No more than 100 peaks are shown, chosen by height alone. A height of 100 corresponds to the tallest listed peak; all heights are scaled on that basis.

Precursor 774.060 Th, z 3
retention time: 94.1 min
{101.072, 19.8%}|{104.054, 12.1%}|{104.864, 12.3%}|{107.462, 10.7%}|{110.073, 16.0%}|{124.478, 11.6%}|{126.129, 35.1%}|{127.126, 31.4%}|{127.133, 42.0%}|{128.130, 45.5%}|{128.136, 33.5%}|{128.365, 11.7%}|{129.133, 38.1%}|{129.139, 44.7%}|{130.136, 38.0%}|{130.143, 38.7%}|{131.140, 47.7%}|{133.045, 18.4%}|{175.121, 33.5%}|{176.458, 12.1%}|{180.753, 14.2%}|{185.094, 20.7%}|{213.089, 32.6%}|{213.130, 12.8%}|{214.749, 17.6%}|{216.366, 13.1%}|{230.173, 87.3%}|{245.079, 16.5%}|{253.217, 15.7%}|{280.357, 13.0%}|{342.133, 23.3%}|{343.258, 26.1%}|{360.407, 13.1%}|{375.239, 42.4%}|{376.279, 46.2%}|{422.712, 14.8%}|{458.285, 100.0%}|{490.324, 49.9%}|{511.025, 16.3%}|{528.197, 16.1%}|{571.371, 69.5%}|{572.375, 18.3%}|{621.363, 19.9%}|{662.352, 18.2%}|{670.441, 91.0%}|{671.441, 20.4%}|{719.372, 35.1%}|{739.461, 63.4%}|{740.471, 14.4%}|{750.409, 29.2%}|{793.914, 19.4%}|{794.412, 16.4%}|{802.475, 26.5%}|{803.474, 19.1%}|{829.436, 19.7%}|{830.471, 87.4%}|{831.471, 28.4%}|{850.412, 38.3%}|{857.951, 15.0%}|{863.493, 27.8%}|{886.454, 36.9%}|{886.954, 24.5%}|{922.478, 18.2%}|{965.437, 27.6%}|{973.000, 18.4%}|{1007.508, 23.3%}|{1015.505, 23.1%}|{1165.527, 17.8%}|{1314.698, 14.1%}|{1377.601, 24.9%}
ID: (tmt)-LDIVC(cam)IPDEADMGTADSLR (almost certain)
Share of listed intensity explained: 66% | Backbone bonds with an ion: 13 of 18 | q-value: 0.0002 | Protein: Translation initiation factor eIF2B subunit gamma (Eif2b3, B1AUN2) | Location: 73-91 | Neutral mass: 2319.158 Da
Ions assigned: 104.05 = immonium M, 126.13 = reporter ion, 127.13 = reporter ion, 127.13 = reporter ion, 128.13 = reporter ion, 128.14 = reporter ion, 129.13 = reporter ion, 129.14 = reporter ion, 130.14 = reporter ion, 130.14 = reporter ion, 131.14 = reporter ion, 133.05 = immonium C(cam), 175.12 = y1, 185.09 = int PD-CO, 213.09 = int PD, 230.17 = tag ion, 245.08 = int DE, 342.13 = int PDE, 343.26 = b1, 375.24 = y3, 458.29 = b2, 528.20 = int PDEAD, 571.37 = b3, 572.38 = b3 isotope, 662.35 = y6, 670.44 = b4, 671.44 = b4 isotope, 719.37 = y7, 802.48 = a5, 803.47 = a5 isotope, 830.47 = b5, 831.47 = b5 isotope, 850.41 = y8, 965.44 = y9, 1165.53 = y11, 1377.60 = y13

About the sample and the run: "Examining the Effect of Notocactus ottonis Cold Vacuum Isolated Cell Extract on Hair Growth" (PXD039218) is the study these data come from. Sample details: organism: Mus musculus; material: skin; treatment: vehicle (propylene glycol, ethanol, water); time: 1 week; fraction: 4. The peptides come from proteins digested with trypsin. The measurements used Q Exactive as the mass spectrometer and HCD for fragmentation.